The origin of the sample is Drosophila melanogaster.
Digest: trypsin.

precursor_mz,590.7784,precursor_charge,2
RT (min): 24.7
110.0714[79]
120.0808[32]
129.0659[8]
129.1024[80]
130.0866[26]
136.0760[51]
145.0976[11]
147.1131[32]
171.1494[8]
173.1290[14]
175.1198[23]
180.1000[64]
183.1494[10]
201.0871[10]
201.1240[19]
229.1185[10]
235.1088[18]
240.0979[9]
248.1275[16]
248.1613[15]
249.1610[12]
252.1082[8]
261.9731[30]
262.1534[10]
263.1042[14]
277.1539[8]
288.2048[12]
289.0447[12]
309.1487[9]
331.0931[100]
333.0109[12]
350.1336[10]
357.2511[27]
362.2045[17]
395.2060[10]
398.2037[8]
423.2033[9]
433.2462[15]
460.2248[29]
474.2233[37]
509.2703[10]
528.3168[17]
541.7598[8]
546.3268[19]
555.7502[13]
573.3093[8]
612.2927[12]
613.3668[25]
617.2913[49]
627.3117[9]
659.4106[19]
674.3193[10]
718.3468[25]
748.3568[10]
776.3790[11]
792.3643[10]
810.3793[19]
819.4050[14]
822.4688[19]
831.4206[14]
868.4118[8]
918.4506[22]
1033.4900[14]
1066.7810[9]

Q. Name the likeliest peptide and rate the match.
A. FDSLTPEESR
Confidence: confident

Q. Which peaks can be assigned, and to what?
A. {"120.0808": "immonium F", "175.1198": "y1", "235.1088": "a2", "262.1534": "y2", "263.1042": "b2", "309.1487": "y5^2", "350.1336": "b3", "617.2913": "y5", "718.3468": "y6", "831.4206": "y7", "918.4506": "y8", "1033.4900": "y9"}

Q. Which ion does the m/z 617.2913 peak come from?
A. The ion y5 accounts for m/z 617.2913: the last 5 residues (PEESR), charge 1+.